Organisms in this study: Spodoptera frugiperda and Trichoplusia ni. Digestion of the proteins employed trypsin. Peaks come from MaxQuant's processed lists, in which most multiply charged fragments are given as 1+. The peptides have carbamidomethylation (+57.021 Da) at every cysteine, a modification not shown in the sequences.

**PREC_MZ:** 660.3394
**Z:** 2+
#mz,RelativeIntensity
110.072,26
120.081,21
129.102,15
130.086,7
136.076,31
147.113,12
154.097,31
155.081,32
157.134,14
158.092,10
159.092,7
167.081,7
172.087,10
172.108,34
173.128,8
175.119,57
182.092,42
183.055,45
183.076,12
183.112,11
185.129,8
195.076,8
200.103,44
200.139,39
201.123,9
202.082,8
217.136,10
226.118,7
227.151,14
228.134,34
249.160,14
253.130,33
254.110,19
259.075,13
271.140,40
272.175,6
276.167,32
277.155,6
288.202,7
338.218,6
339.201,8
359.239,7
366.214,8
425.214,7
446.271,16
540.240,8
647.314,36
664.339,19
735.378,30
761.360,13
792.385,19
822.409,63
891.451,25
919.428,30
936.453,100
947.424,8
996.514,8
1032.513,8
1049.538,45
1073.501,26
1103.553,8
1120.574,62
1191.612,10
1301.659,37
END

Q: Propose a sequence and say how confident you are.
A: QAALNSAW[Dioxidation]SALR (0.90)

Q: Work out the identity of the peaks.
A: {"int. AL-CO": 157.134, "y1-NH3": 158.092, "Imm-W": 159.092, "a2": 172.108, "y1": 175.119, "b2-H2O": 182.092, "b2-NH3": 183.076, "int. AL": 185.129, "b2": 200.103, "int. LN-CO": 200.139, "int. NS": 202.082, "int. LN": 228.134, "b3-H2O": 253.130, "b3-NH3": 254.110, "b3": 271.140, "y2": 288.202, "y3": 359.239, "b4-H2O": 366.214, "y4": 446.271, "y5-NH3": 647.314, "y5": 664.339, "y6": 735.378, "y7": 822.409, "y8-NH3": 919.428, "y8": 936.453, "y9-NH3": 1032.513, "y9": 1049.538, "y10-NH3": 1103.553, "y10": 1120.574, "y11": 1191.612}

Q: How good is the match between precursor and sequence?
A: Computed m/z 660.3388, giving +1.0 ppm error.

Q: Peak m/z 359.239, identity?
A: m/z 359.239 is y3: the last 3 residues (ALR), charge 1+.

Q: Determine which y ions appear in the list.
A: y1, y2, y3, y4, y5, y6, y7, y8, y9, y10 and y11.

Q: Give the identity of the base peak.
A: m/z 936.453 = y8; the last 8 residues (NSAWSALR), charge 1+.